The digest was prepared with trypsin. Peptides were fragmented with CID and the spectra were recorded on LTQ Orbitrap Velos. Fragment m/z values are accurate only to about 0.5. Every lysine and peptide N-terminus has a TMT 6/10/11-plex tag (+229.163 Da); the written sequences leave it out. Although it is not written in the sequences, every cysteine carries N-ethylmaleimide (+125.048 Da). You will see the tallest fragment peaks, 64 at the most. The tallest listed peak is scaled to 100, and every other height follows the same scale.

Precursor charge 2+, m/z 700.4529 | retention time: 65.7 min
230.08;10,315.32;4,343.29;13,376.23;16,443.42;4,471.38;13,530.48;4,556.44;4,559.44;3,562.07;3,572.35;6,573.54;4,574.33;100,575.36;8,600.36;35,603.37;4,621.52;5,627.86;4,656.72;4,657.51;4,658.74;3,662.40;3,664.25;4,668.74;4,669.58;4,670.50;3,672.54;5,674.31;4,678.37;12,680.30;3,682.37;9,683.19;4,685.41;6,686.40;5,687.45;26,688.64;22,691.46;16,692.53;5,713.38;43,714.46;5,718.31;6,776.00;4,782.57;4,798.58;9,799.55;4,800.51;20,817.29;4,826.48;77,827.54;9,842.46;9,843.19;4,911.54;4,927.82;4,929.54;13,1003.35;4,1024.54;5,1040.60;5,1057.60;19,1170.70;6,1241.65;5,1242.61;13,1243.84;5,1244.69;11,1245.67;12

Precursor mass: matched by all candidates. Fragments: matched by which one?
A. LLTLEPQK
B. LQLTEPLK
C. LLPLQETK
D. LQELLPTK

D fits best. Count the b and y ions that match: 7 for A, 8 for B, 4 for C and 12 for D.

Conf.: 0.99
Marked peaks: {"y1": 376.23, "y3": 574.33, "y4": 687.45, "y5": 800.51, "y6": 929.54, "y7": 1057.60, "b1": 343.29, "b2": 471.38, "b3": 600.36, "b4": 713.38, "b5": 826.48, "b7": 1024.54, "y5-H2O": 782.57, "y6-H2O": 911.54, "y7-NH3": 1040.60, "a1": 315.32, "a2": 443.42, "a3": 572.35, "a4": 685.41, "a5": 798.58, "parent-H2O++": 691.46, "y3 isotope": 575.36, "b4 isotope": 714.46, "b5 isotope": 827.54}